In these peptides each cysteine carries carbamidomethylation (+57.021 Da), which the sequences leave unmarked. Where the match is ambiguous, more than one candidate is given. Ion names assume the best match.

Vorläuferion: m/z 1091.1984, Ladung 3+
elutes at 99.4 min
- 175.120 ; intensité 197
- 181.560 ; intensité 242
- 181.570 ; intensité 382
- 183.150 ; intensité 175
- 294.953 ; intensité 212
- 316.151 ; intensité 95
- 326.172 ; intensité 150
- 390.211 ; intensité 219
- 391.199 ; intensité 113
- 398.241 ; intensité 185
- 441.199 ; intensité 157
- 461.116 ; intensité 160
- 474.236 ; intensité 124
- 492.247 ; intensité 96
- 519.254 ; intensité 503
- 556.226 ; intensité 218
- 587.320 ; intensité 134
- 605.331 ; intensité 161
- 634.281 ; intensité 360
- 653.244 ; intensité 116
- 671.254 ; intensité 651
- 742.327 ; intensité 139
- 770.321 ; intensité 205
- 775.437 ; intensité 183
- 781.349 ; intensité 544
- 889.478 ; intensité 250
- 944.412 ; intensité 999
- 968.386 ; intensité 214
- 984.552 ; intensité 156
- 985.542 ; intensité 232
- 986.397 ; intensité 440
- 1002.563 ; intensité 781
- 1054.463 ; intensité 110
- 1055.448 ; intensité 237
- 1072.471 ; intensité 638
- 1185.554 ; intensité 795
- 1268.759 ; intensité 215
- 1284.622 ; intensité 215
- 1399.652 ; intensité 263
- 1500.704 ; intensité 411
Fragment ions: y7 = 944.412, y9 = 1185.554, b8 = 1002.563, internal-PIDDDD = 671.254, y8 = 1072.471, y6 = 781.349, y4 = 519.254, y12 = 1500.704, y5 = 634.281, y11 = 1399.652, b7 = 889.478, y8-NH3 = 1055.448, b8-NH3 = 985.542, y3 = 390.211, internal-PIDDD = 556.226, y10 = 1284.622, y1 = 175.120, internal-LK(ac)N = 398.241, b6 = 775.437, b5 = 605.331, internal-DDDD = 461.116, internal-PIDD = 441.199, b8-H2O = 984.552, internal-PID = 326.172, b5-H2O = 587.320, b4-H2O = 474.236, b3 = 391.199, y8-H2O = 1054.463, b4 = 492.247, internal-DVT = 316.151
Candidate peptides:
1) K(ac)GYTLK(ac)NIPIDDDDVTDVLQYFDETNR: very likely, 85%
Elemental formula: C144H219N35O52

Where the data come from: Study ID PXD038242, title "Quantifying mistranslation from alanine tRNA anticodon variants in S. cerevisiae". The sample is from Saccharomyces cerevisiae. Recorded for this sample: material: cells; medium: medium lacking leucine and uracil. Protein digestion was performed with trypsin. The instrument was Orbitrap Eclipse, and the fragmentation method was HCD.